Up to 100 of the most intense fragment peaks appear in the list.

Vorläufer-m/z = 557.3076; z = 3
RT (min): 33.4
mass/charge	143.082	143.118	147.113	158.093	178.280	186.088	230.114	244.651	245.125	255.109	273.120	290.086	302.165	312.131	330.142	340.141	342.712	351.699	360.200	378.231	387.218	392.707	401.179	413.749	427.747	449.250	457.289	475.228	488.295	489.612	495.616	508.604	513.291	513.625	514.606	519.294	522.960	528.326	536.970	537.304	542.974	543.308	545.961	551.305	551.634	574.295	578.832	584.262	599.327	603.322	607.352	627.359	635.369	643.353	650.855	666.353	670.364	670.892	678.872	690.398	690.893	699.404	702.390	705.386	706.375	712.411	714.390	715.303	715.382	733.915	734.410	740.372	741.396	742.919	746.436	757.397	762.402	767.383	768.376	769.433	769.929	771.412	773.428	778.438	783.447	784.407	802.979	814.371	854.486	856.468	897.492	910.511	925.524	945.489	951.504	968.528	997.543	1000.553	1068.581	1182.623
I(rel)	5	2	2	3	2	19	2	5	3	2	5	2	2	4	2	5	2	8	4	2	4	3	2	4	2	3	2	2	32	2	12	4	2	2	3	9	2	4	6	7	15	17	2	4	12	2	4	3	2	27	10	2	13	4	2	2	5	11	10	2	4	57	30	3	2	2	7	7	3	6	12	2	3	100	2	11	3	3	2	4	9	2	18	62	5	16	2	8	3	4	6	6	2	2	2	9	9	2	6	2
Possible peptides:
- (+43.01)-AASGALRNLAVDARNK: likely, 80%
Precursor neutral mass: 1668.901 Da
Assignments: y14^2 742.919, y15^2 778.438, y13^2 699.404, y4 488.295, y6 702.390, y5 603.322, b2 186.088, y7 773.428, b8 784.407, y11^2 635.369, y14^3 495.616, precursor-NH3^3 551.634, y14-NH3^2 734.410, y12^2 670.892, b10 968.528, y15^3 519.294, y15-NH3^2 769.929, y6^2 351.699, b9 897.492, y14-H2O^2 733.915, b7 670.364, y4^2 244.651, b3 273.120, y10^2 578.832, precursor-H2O^3 551.305, y13-NH3^2 690.893, b4-H2O 312.131, y15-H2O^2 769.433, y7^2 387.218, b8^2 392.707, b9^2 449.250, a2 158.093, a3 245.125, b8-NH3 767.383, b15^2 762.402, b14^2 705.386, b4 330.142, y5^2 302.165, b5 401.179, y9 1000.553, y1 147.113, b10-NH3 951.504, b12 1182.623, b3-H2O 255.109, y13-H2O^2 690.398

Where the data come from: The study's record names Homo sapiens and Mus musculus. Sample details: genotype: JMJD5 catalytically dead mutant. The protein sample was treated with trypsin for digestion. The instrument in this experiment was Orbitrap Fusion Lumos; ions were fragmented by HCD.